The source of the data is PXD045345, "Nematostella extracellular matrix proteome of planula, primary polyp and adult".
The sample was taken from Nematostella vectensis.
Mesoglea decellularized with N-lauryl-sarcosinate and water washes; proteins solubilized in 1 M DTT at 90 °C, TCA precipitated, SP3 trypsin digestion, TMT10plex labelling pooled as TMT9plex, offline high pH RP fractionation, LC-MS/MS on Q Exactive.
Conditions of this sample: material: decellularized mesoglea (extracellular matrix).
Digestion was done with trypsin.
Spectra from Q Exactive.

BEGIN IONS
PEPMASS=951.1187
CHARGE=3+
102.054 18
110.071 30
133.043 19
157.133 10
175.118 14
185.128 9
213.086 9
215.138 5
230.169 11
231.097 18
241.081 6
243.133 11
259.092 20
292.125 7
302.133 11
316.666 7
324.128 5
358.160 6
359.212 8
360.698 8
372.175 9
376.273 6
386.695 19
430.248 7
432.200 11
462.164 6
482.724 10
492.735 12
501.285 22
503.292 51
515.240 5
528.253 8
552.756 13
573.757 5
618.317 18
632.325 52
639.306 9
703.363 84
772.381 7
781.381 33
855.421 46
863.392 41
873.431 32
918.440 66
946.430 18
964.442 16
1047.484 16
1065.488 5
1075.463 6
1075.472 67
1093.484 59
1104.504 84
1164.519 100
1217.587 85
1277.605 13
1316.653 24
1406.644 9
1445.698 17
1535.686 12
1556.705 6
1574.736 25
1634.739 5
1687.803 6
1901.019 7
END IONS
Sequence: [+229.1629]-EAAMAC[+57.0215]TEAIEEVIGEHYDSQLR
Chance of being right: 99%
Modified residues: a TMT 6/10/11-plex tag on the N-terminus and carbamidomethylation on C6; Theoretical neutral mass: 2850.3367 Da; Explained intensity: 84%; Cleavages seen: 20 of 22; Protein match: Uncharacterized protein (NEMVEDRAFT_v1g93888, A7RUK7); Residues: 85-107; Neutral mass: 2850.334 Da
Peaks accounted for: 175.118 y1, 503.292 y4, 618.317 y5, 781.381 y6, 918.440 y7, 1047.484 y8, 1104.504 y9, 552.756 y9^2+, 1217.587 y10, 1316.653 y11, 1445.698 y12, 1574.736 y13, 359.212 b1, 430.248 b2, 501.285 b3, 632.325 b4, 703.363 b5, 863.392 b6, 964.442 b7, 1093.484 b8, 1164.519 b9, 1277.605 b10, 1406.644 b11, 1535.686 b12, 515.240 y8-H2O^2+, 946.430 b7-H2O, 1075.472 b8-H2O, 1065.488 a8, 157.133 AI-CO internal, 185.128 AI internal, 213.086 TE-H2O internal, 215.138 IE-CO internal, 231.097 TE internal, 241.081 EE-H2O internal, 243.133 IE internal, 259.092 EE internal, 302.133 TEA internal, 324.128 GEH internal, 358.160 EEV internal, 372.175 IEE internal, 462.164 AC[+57.0215]TE internal, 102.054 E immonium, 110.071 H immonium, 133.043 C(cam) immonium, 230.169 cleaved tag